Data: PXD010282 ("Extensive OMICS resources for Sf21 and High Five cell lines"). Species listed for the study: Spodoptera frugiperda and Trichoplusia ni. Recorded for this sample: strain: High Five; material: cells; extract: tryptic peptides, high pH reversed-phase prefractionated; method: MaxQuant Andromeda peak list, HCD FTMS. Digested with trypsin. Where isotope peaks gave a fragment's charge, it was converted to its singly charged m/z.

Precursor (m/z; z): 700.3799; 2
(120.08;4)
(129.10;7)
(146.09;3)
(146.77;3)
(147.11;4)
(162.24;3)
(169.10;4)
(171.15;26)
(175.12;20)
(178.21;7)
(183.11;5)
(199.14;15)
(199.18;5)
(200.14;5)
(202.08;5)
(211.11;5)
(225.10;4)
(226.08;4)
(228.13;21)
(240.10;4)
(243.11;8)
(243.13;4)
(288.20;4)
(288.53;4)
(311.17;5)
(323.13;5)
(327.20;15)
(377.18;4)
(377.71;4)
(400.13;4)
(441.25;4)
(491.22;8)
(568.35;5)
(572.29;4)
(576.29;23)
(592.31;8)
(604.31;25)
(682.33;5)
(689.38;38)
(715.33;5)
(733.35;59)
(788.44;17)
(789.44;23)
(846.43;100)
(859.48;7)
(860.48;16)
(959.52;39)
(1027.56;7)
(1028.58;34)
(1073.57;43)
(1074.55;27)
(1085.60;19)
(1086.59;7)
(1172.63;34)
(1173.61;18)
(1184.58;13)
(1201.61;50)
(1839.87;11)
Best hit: VVQNLLELNSDR
Confidence in the match: 0.99
Modified residues: none
Molecular formula: C59H102N18O21
Share of listed intensity explained: 55%
Bonds covered: 9 of 11
Neutral mass: 1398.745 Da
Order not shown by the fragments: S10-D11
Peak identities:
(120.08;4) none
(129.10;7) none
(146.09;3) none
(146.77;3) none
(147.11;4) none
(162.24;3) none
(169.10;4) none
(171.15;26) a2
(175.12;20) y1
(178.21;7) none
(183.11;5) none
(199.14;15) b2
(199.18;5) none
(200.14;5) int VQ-CO
(202.08;5) int NS
(211.11;5) none
(225.10;4) none
(226.08;4) none
(228.13;21) int VQ
(240.10;4) none
(243.11;8) int QN
(243.13;4) int LE
(288.20;4) none
(288.53;4) none
(311.17;5) none
(323.13;5) none
(327.20;15) b3
(377.18;4) y3
(377.71;4) none
(400.13;4) none
(441.25;4) b4
(491.22;8) y4
(568.35;5) none
(572.29;4) none
(576.29;23) none
(592.31;8) y10-H2O++
(604.31;25) y5
(682.33;5) none
(689.38;38) none
(715.33;5) y6-H2O
(733.35;59) y6
(788.44;17) none
(789.44;23) none
(846.43;100) y7
(859.48;7) none
(860.48;16) none
(959.52;39) y8
(1027.56;7) none
(1028.58;34) none
(1073.57;43) y9
(1074.55;27) none
(1085.60;19) none
(1086.59;7) none
(1172.63;34) none
(1173.61;18) none
(1184.58;13) y10-NH3
(1201.61;50) y10
(1839.87;11) none